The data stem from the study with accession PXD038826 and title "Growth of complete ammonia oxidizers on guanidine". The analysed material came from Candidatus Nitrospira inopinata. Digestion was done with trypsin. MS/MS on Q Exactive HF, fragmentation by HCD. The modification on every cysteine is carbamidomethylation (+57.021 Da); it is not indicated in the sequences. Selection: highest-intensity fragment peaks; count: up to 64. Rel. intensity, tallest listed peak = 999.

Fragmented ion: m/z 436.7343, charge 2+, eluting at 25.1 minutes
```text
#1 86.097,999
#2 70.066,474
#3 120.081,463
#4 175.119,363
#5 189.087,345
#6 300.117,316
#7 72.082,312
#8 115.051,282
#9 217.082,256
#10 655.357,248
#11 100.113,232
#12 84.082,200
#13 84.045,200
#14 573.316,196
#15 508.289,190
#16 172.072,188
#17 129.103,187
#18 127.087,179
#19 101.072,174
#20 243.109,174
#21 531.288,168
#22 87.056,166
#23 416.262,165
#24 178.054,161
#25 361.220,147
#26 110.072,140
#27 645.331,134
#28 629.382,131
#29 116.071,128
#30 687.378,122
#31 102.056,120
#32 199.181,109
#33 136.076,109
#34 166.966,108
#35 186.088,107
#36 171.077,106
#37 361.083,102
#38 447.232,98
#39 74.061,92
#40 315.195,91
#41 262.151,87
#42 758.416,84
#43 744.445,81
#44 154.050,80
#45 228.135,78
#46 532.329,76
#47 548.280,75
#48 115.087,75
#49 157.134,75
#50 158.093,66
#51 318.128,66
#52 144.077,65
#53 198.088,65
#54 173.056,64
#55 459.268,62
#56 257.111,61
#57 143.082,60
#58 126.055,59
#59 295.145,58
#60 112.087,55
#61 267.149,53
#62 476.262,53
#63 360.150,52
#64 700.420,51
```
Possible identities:
1) [Carbamyl]-AAGVDGAIR, 0.85
Molecular formula: C35H61N13O13; Precursor mass error: +3.3 ppm; Backbone bonds with an ion: 6 of 8; Neutral mass: 871.454 Da; Order taken from the database: G6-I8
Interpreted peaks: 72.082 -> V immonium | 86.097 -> L/I immonium | 87.056 -> a1 | 112.087 -> R-NH3 immonium | 115.051 -> b1 | 158.093 -> a2 | 175.119 -> y1 | 186.088 -> b2 | 228.135 -> AGV internal | 243.109 -> b3 | 416.262 -> y4 | 531.288 -> y5 | 687.378 -> y7 | 758.416 -> y8